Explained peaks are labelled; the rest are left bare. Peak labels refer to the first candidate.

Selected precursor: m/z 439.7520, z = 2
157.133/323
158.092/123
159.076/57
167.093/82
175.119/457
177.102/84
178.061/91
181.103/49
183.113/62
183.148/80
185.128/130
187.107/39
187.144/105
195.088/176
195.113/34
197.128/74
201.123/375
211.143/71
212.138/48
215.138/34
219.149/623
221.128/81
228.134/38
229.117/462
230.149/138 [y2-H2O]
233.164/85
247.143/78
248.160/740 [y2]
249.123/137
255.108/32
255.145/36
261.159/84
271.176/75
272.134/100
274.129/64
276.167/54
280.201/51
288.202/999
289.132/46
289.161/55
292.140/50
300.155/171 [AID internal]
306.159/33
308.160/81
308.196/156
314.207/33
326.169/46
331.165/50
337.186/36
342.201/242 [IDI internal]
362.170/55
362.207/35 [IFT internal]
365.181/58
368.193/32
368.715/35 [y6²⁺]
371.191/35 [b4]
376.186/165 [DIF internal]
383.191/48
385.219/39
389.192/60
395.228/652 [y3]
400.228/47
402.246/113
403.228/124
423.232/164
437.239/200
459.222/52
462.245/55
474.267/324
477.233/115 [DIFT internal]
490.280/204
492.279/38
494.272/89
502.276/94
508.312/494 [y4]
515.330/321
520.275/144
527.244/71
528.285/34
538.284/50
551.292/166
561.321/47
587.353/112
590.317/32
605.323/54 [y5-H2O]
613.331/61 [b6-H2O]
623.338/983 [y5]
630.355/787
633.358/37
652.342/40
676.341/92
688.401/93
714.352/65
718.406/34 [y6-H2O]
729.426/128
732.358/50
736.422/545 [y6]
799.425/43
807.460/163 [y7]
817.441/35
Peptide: AAIDIFTK
Match confidence: 0.99
Lower-ranked matches: n/a
PTMs: none; Calculated monoisotopic mass: 877.4909 Da; Intensity explained: 31%; Bonds covered: 6 of 7; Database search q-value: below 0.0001; Protein: Oxidoreductase, short chain dehydrogenase/reductase family (SPO2842, Q5LPK6); Protein's organism: Ruegeria pomeroyi; Observed mass: 877.489 Da; Residues whose order the peaks leave open: T7-K8
Likely interfering peptide: GHPPIETLADLR, charge 3, m/z 440.24; its peaks: 175.119: y1, 195.088: b2, 288.202: y2, 292.140: b3, 389.192: b4, 403.228: y3, 474.267: y4, 502.276: b5, 587.353: y5, 688.401: y6, 817.441: y7

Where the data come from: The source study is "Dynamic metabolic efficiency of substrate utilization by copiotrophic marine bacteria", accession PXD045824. The study's record names Alteromonas macleodii and Ruegeria pomeroyi DSS-3. Experimental condition: strain: DSS-3; material: cells; medium: acetate. Digest: trypsin. The spectra were recorded on Orbitrap Fusion.